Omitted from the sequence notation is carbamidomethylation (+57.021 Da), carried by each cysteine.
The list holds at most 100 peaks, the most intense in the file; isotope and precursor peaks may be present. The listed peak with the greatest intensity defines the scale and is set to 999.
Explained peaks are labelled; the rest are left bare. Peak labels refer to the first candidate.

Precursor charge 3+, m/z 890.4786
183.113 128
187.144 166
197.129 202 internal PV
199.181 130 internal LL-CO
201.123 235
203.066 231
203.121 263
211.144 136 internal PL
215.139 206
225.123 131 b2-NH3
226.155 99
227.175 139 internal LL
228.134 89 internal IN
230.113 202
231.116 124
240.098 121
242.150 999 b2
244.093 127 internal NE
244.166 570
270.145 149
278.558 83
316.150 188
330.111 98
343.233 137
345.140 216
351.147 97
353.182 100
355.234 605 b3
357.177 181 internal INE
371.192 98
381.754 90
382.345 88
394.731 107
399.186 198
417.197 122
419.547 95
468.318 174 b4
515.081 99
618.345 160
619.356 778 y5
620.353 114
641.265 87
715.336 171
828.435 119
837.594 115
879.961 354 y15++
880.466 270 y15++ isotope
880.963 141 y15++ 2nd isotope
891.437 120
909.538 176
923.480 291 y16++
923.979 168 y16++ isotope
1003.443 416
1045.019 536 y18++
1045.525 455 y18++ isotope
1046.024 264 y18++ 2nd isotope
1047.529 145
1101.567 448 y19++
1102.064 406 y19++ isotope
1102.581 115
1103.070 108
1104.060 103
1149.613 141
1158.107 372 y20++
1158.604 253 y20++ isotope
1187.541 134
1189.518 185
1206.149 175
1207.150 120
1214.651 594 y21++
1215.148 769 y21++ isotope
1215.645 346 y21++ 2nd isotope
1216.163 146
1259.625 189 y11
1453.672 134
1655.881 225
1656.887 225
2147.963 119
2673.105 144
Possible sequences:
#1 LQLLINESPVRFPGLEEDAPLYR, 90%
PTMs: none | Chemical formula: C122H193N31O36 | Theoretical neutral mass: 2668.4225 Da | Precursor mass error: -3.2 ppm | Share of listed intensity explained: 54% | From protein: Multiple inositol polyphosphate phosphatase 1 (MINPP1, A0A671XJ46) | Taxon: Sparus aurata | Residues whose order the peaks leave open: L1-Q2, N6-E7, P9-F12, P13-D18, A19-R23

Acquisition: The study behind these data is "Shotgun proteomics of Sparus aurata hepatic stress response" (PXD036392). Source organism: Sparus aurata. Conditions of this sample: material: liver; trial: overcrowding; time: 54 days. Proteins were subjected to digestion with trypsin. Spectra were acquired on Q Exactive.